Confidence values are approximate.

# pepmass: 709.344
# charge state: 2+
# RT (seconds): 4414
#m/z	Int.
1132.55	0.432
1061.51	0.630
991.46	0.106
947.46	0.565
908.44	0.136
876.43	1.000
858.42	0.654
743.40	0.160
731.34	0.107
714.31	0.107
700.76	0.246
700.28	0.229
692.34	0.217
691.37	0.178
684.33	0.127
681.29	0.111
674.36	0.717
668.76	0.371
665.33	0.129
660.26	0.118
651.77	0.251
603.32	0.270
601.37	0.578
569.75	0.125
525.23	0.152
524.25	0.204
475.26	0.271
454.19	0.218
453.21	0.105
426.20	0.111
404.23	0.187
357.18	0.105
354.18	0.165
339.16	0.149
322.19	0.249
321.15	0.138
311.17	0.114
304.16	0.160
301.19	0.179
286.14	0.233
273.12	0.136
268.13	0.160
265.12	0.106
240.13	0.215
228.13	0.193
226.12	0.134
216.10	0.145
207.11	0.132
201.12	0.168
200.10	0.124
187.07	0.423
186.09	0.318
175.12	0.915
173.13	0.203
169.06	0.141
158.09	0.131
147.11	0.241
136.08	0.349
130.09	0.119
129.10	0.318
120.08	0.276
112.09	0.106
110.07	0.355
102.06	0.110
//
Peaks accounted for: [(175.12, "y1 +R"), (404.23, "y4 +GTA"), (475.26, "y5 +A"), (603.32, "y6 +Q"), (674.36, "y7 +A"), (876.43, "y8 +W[Oxidation]"), (947.46, "y9 +A"), (1061.51, "y10 +N"), (1132.55, "y11 +A"), (187.07, "b2 +EG"), (286.14, "b3 +V"), (357.18, "b4 +A"), (158.09, "y1-NH3"), (858.42, "y8-H2O"), (169.06, "b2-H2O"), (268.13, "b3-H2O"), (339.16, "b4-H2O"), (453.21, "b5-H2O"), (454.19, "b5-NH3"), (524.25, "b6-H2O"), (525.23, "b6-NH3"), (102.06, "a1"), (186.09, "int(AN)"), (200.10, "int(AQ)"), (228.13, "int(GVA)"), (112.09, "imm. R-NH3")]
Candidate peptides: {"EGVANAW[Oxidation]AQAGTAR": "90%"}
PTMs: oxidation on W7 | Chemical formula: C59H92N20O21 | Theoretical neutral mass: 1416.6746 Da | Matched intensity: 54% | Bond coverage: 10 of 13 | Protein's organism: Vibrio cholerae | Neutral mass: 1416.673 Da | Stretches of unproven order: E1-G2, G11-A13

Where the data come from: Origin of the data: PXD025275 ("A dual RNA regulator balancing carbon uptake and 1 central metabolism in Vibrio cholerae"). The sample was prepared from Vibrio cholerae O1 biovar El Tor str. N16961. Anti-FLAG co-immunoprecipitation from mid-log LB cultures; SP3 cleanup, reduction, alkylation, trypsin digestion; nanoLC on Acclaim PepMap C18 (50 cm) coupled to Q Exactive Plus; Proteome Discoverer SequestHT search. The protease here was trypsin. The fragmentation method was HCD, and the measurements were made on Q Exactive Plus.